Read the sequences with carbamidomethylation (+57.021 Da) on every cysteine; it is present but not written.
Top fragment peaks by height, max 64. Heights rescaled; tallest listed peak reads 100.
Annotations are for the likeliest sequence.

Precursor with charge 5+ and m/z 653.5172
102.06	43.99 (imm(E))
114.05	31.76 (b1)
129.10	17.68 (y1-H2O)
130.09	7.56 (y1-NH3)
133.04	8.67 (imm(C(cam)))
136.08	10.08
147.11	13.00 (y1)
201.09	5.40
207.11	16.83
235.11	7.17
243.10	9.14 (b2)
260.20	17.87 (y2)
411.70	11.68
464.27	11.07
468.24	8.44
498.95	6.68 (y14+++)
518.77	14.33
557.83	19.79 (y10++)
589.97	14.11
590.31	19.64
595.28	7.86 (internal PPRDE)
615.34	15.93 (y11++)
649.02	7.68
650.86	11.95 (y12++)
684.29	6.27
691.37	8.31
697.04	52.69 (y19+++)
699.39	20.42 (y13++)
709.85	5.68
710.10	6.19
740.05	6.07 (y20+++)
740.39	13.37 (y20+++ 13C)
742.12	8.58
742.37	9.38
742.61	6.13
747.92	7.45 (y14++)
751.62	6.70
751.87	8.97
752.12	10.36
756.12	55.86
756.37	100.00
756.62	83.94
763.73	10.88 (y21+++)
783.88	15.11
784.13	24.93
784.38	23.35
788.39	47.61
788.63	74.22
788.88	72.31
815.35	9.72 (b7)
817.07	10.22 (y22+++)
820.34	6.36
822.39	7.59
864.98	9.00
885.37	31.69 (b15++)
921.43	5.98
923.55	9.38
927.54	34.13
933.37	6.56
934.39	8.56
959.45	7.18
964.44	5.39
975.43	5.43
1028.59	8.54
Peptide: [+42.0106]-AEGERTECAEPPRDEPPADGALKRAEELK, probability 0.90
Modifications: acetylation on the N-terminus | Molecular formula: C135H219N41O51S | Calculated mass: 3262.5524 Da | Cleavages seen: 13 of 28 | From protein: Serine/threonine-protein phosphatase 5 (PPP5C, P53041) | Residues: 4-32 | Taxon: Homo sapiens

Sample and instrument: The sample was sourced from Homo sapiens. Conditions of this sample: extract: whole proteome; method: triplex SILAC (light/medium/heavy), basic reversed-phase fractionation, Q Exactive; silac mix: light lenalidomide 1 uM, medium lenalidomide 10 uM, heavy DMSO; fraction: 09. The method of fragmentation was HCD.